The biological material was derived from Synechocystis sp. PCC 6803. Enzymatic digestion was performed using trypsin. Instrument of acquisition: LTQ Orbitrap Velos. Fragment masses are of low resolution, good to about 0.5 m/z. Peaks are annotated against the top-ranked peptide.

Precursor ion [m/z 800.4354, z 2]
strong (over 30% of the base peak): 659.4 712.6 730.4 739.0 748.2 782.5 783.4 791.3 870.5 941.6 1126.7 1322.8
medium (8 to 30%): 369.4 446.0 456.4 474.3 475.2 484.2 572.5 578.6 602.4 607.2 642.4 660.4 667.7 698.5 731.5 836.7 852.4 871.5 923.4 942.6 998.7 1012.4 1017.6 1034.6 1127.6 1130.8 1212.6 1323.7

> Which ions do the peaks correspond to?
1126.7 (b12), 712.6 (b15++ or b7), 941.6 (b10), 659.4 (y7), 748.2 (b16++), 730.4 (y8), 791.3 (parent-H2O++), 870.5 (b9), 1322.8 (b14), 474.3 (y5), 1127.6 (b12 M+1), 731.5 (y8 M+1), 942.6 (b10 M+1), 852.4 (b9-H2O), 602.4 (y6), 998.7 (b11), 660.4 (y7 M+1), 1130.8 (y12), 642.4 (y7-NH3), 456.4 (y5-H2O), 1323.7 (b14 M+1), 475.2 (y5 M+1), 923.4 (b10-H2O), 1017.6 (y11)

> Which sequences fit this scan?
IVAADIESAAGKPVTAS - very strong, 99%